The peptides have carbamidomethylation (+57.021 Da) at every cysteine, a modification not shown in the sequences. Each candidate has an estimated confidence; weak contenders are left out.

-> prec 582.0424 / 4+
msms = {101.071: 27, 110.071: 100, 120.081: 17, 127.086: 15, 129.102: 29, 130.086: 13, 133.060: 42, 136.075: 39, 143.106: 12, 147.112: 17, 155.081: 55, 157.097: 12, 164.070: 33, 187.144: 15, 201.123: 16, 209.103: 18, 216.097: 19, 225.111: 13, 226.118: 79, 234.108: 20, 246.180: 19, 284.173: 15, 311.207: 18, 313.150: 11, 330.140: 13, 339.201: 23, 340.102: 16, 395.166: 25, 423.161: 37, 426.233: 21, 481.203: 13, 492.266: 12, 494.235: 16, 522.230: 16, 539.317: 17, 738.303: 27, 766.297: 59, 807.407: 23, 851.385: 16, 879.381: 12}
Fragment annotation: 147.112 (y1), 284.173 (y2), 492.266 (y4), 807.407 (y7), 423.161 (b4), 522.230 (b5), 766.297 (b7), 879.381 (b8), 129.102 (y1-H2O), 130.086 (y1-NH3), 395.166 (a4), 494.235 (a5), 738.303 (a7), 851.385 (a8), 226.118 (int. PGA), 339.201 (int. LPGA), 426.233 (int. PGALS), 481.203 (int. DHVE), 110.071 (immonium H)
Sequences that fit: {"[Formyl]-AADHVEDLPGALSTLSDLHAHK": "doubtful, 30%", "anything else": "leaning, 70%"}
Measured neutral mass: 2324.140 Da

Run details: Species sampled: Rattus norvegicus. Protease used: trypsin.